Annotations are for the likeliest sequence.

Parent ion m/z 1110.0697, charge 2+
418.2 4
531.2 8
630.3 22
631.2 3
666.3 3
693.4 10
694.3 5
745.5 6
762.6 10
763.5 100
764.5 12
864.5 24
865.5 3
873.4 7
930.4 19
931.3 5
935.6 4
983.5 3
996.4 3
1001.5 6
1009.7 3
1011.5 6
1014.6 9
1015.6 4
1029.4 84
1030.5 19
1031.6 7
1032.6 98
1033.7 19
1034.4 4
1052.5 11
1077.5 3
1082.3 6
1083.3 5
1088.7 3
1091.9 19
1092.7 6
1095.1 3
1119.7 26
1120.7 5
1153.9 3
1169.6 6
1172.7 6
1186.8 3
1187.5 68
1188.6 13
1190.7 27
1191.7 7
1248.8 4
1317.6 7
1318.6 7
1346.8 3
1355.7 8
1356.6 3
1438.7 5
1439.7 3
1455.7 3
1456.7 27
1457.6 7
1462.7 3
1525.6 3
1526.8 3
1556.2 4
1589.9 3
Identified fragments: 666.3 y4, 763.5 y5 +P, 864.5 y6 +T, 935.6 y7 +A, 1032.6 y8 +P, 1119.7 y9 +S, 1190.7 y10 +A, 1346.8 y12 +GV, 1589.9 y14 +QD, 418.2 b3 +(+42.01)-MED, 531.2 b4 +L, 630.3 b5 +V, 873.4 b7 +QD, 930.4 b8 +G, 1029.4 b9 +V, 1187.5 b11 +AS, 1355.7 b13 +PA, 1456.7 b14 +T, 745.5 y5-H2O, 1014.6 y8-H2O, 1172.7 y10-H2O, 1011.5 b9-H2O, 1169.6 b11-H2O, 1438.7 b14-H2O, 1001.5 a9, 631.2 b5+i, 764.5 y5+i, 865.5 y6+i, 931.3 b8+i, 1030.5 b9+i, 1033.7 y8+i, 1120.7 y9+i, 1188.6 b11+i, 1191.7 y10+i, 1356.6 b13+i, 1457.6 b14+i
Top hit: (+42.01)-MEDLVQDGVASPATPGTGK(+304.21) (prob. 99%)
Elemental formula: C88[13C]7H156N22[15N]2O34S | Calculated mass: 2218.1112 Da | Precursor error: +6.1 ppm | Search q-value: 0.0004 | Observed mass: 2218.125 Da | Stretches of unproven order: M1-D3, Q6-D7, G16-K19

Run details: The sample was sourced from Homo sapiens. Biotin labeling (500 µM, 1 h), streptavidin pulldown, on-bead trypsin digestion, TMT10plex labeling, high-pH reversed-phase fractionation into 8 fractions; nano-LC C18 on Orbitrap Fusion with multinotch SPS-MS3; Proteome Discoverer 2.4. The sample: strain: HEK293A; material: cells; extract: streptavidin pulldown of biotinylated proteins; multiplexed conditions: Galphaq(Q209L)-TurboID, Galphaq(wild type)-TurboID, TurboID-CaaX control. Peptides were produced with trypsin as the protease. Fragment spectra were generated by CID and measured on Orbitrap Fusion. The fragment scans are low resolution (about ±0.5 m/z).